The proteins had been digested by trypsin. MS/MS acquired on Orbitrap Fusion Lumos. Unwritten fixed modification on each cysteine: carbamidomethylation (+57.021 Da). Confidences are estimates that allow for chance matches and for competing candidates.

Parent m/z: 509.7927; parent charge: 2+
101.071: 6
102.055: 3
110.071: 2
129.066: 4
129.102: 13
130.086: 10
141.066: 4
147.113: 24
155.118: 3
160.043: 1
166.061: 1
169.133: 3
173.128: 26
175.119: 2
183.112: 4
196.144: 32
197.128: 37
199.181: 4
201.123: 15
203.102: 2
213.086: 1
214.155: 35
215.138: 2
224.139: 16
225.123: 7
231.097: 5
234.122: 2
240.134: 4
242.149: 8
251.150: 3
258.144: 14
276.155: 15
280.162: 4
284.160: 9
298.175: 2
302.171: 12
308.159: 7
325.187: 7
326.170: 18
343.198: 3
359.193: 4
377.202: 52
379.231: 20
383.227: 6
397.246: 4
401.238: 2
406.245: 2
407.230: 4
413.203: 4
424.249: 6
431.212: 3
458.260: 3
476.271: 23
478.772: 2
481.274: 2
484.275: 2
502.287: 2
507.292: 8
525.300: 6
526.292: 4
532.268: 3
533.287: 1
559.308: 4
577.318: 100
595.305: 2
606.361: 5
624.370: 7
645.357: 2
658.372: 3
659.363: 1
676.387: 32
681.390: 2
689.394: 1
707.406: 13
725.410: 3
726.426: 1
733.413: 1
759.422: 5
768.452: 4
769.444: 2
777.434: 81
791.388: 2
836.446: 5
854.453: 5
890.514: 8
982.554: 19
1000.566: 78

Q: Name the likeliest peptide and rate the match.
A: QLTVTVTEK
Match probability: 99%
Competing matches: none

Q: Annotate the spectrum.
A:
577.318  y5
777.434  y7
377.202  y3
197.128  internal-LT-H2O
214.155  a2
676.387  y6
173.128  internal-TV-CO
147.113  y1
476.271  y4
326.170  b3-NH3
224.139  b2-H2O
201.123  internal-TV
276.155  y2
258.144  y2-H2O
129.102  y1-H2O
302.171  internal-TVT
130.086  y1-NH3
284.160  internal-TVT-H2O
242.149  b2
890.514  y8
325.187  b3-H2O
225.123  b2-NH3
624.370  b6-H2O
525.300  b5-H2O
101.071  a1
854.453  b8-H2O
231.097  internal-TE
759.422  y7-H2O
183.112  internal-TV-H2O
526.292  b5-NH3
359.193  y3-H2O
559.308  y5-H2O
102.055  imm. E
458.260  y4-H2O
431.212  internal-TVTE
658.372  y6-H2O
343.198  b3
215.138  internal-LT
401.238  internal-TVTV
203.102  internal-TE-CO
213.086  internal-TE-H2O
659.363  y6-NH3

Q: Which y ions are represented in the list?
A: y1, y2, y3, y4, y5, y6, y7 and y8.

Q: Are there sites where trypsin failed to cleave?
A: Zero missed sites.

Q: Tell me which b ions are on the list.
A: b2 and b3.

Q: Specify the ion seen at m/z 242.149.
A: The identity of the m/z 242.149 peak is b2: the first 2 residues (QL), charge 1+.